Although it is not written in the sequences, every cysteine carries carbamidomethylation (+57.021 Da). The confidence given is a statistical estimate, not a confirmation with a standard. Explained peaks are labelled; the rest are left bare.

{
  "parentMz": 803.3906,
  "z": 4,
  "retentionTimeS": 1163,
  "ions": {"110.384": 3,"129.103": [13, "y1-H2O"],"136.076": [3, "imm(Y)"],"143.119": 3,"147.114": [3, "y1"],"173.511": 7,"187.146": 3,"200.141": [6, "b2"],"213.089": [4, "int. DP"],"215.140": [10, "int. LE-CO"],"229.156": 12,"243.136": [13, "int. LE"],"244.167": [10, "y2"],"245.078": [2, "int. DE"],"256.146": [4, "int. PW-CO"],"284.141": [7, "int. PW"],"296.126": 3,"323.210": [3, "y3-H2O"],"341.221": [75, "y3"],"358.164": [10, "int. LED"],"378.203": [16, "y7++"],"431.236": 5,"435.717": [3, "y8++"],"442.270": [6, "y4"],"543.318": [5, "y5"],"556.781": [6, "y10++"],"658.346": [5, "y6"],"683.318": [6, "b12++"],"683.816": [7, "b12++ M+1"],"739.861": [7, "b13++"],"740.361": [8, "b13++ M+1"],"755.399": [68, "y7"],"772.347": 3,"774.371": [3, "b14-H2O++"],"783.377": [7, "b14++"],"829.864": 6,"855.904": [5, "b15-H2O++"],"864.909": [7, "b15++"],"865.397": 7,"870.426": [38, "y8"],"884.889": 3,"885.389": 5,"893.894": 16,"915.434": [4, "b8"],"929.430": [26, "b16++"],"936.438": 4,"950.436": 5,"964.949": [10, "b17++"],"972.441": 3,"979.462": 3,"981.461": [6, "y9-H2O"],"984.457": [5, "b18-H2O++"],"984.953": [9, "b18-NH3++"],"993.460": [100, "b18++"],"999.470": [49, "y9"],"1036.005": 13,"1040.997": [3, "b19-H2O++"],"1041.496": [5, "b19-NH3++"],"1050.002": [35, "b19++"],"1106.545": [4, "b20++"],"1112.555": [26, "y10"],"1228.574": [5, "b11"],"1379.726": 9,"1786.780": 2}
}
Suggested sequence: AKPWSTDENQAHISYEAGILEDPDTTPPK [99%]
Mods: none
Molecular formula: C141H212N36O50
Theoretical neutral mass: 3209.5153 Da
Precursor mass error: +5.6 ppm
Bonds covered: 20 of 28
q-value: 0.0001
Source protein: Argininosuccinate synthase (ARG1, P22768)
Observed mass: 3209.533 Da

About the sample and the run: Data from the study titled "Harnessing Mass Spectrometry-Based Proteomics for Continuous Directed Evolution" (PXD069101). The sample was prepared from Saccharomyces cerevisiae. Sample conditions: method: nano C18 LC, Orbitrap Fusion DDA, label-free. Protein digestion was performed with trypsin. For these spectra the fragmentation method was HCD.